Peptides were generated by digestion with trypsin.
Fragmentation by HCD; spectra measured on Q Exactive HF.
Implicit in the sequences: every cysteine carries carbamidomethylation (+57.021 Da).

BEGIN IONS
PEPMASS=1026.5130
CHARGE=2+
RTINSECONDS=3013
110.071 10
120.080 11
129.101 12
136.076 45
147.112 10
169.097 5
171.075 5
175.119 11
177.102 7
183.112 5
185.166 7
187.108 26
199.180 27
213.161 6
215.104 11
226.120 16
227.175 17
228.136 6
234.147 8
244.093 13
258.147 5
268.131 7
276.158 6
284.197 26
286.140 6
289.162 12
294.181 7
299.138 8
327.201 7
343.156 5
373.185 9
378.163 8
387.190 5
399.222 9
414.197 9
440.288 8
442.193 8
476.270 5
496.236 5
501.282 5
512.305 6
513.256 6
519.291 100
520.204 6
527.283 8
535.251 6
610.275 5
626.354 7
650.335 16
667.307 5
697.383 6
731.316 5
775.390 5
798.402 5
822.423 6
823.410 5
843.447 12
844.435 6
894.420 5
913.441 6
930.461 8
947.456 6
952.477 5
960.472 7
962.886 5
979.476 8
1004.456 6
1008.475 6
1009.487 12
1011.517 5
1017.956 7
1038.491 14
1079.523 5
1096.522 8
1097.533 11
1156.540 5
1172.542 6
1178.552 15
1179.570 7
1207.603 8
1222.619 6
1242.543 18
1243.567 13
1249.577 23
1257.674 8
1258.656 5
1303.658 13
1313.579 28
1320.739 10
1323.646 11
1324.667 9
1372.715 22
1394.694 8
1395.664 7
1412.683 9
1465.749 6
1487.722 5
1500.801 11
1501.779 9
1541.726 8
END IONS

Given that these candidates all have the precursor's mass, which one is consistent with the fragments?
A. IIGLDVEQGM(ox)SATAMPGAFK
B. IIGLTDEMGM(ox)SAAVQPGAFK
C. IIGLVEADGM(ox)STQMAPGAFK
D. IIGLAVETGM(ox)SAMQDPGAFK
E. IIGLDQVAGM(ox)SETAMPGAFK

Candidate E. Matching the b and y ions to the spectrum gives 9 for A, 8 for B, 6 for C, 6 for D and 13 for E.

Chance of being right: 0.99
Peak identities:
  519.291 y5
  1313.579 y13
  199.180 a2
  284.197 b3
  1242.543 y12
  227.175 b2
  226.120 int. PGA
  650.335 y6
  1178.552 y12-CH4SO
  1038.491 y10
  129.101 y1-H2O
  120.080 F immonium
  147.112 y1
  373.185 int. PGAF
  399.222 int. IGLD
  1412.683 y14
  414.197 int. GLDQ
  294.181 y2
  913.441 y18++
  286.140 int. GLD
  512.305 b5
  822.423 y8
  228.136 int. VAG
Looks chimeric with: VITNQYNNPAGLYSSENISSFNNALESK (3+, m/z 1025.49): b2 213.161, y2 234.147, y4 476.270, y7 775.390, b8 947.456, y9 1009.487, y10 1096.522, y12 1323.646